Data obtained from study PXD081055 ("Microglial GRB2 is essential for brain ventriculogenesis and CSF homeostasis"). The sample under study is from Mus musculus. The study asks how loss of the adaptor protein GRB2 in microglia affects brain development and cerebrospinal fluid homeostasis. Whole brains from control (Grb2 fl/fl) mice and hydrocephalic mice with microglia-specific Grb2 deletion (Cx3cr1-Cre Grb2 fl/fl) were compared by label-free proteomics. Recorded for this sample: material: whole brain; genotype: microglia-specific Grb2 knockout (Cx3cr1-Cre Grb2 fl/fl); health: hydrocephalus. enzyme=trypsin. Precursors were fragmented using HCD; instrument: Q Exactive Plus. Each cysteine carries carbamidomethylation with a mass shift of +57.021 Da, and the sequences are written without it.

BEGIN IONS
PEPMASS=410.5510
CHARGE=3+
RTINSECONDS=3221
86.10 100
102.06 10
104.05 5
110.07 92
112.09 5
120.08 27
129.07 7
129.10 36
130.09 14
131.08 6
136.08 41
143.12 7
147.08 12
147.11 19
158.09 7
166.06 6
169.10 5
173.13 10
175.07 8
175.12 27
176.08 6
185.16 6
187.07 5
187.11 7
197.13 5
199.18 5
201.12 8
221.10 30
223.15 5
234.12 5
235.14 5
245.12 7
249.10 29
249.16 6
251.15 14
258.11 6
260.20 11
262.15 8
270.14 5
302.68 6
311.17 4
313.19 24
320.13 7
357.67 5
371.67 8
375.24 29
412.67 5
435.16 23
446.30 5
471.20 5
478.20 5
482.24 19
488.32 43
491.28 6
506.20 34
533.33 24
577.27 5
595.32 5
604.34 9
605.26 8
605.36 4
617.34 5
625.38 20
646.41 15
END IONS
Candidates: {"[Gln->pyro-Glu]-QHADAVHLISR": "very high"}
Modifications: cyclisation to pyroglutamate on the N-terminus | Molecular formula: C53H84N18O16 | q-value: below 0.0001 | Source protein: Disintegrin and metalloproteinase domain-containing protein 23 (Adam23, Q9R1V7) | Species: Mus musculus | Residues whose order the peaks leave open: Q1-H2
Peaks accounted for: imm L/I = 86.10 | imm H = 110.07 | y4+ = 488.32 | b5+ = 506.20 | a2+ = 221.10 | b2+ = 249.10 | y3+ = 375.24 | y1+ = 175.12 | y5++ = 313.19 | b4+ = 435.16 | y5+ = 625.38 | int. HL = 251.15 | int. IS-CO = 173.13 | y2+ = 262.15 | b7++ = 371.67 | int. IS = 201.12 | y2-NH3+ = 245.12 | y1-NH3+ = 158.09 | b3+ = 320.13 | int. ADA = 258.11 | y9++ = 491.28 | int. AD = 187.07 | int. HL-CO = 223.15 | imm R-NH3 = 112.09 | a5+ = 478.20